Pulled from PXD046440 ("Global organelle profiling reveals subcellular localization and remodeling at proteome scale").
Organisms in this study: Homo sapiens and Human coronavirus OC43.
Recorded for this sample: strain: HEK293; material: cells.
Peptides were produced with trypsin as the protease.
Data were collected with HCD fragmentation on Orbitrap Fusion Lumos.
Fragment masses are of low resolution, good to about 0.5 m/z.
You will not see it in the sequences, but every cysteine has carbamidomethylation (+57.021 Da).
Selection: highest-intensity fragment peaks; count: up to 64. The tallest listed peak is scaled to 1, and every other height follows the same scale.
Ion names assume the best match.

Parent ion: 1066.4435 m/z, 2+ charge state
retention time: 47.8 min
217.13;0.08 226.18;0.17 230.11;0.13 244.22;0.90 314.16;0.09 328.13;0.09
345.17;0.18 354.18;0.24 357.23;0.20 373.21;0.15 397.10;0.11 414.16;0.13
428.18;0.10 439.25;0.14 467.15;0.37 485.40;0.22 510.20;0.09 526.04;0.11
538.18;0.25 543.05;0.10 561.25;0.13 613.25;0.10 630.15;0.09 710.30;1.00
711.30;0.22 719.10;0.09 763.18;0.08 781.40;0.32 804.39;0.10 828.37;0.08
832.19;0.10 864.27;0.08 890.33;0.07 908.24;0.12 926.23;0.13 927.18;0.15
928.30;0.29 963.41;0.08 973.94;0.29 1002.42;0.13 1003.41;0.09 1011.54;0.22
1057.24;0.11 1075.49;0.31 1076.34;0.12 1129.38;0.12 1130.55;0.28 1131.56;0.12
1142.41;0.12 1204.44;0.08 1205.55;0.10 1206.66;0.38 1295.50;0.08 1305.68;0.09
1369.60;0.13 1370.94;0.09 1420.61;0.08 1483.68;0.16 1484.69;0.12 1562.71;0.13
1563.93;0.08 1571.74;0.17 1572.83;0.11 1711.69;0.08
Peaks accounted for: y2-H2O 226.18 | b2 230.11 | y2 244.22 | b3-NH3 328.13 | b3 345.17 | y3 357.23 | b4-H2O 414.16 | y4 428.18 | y5-H2O 467.15 | y5 485.40 | b5-H2O 543.05 | b5 561.25 | y7 613.25 | b6-H2O 630.15 | y8 710.30 | y8 M+1 711.30 | b7 763.18 | y9 781.40 | b8-H2O 908.24 | b8 926.23 | y10 928.30 | b9 1057.24 | y11 1075.49 | y11 M+1 1076.34 | b10 1204.44 | y12 1206.66 | y13 1369.60 | y15 1571.74 | y15 M+1 1572.83
Top candidate: DNDSESDYMFM(ox)APGAGAIPK [good]
Monoisotopic mass: 2130.8874 Da; Intensity explained: 60%; Backbone bonds with an ion: 14 of 19; From protein: Insulin receptor substrate 4 (IRS4, O14654); Organism: Homo sapiens; Neutral mass: 2130.872 Da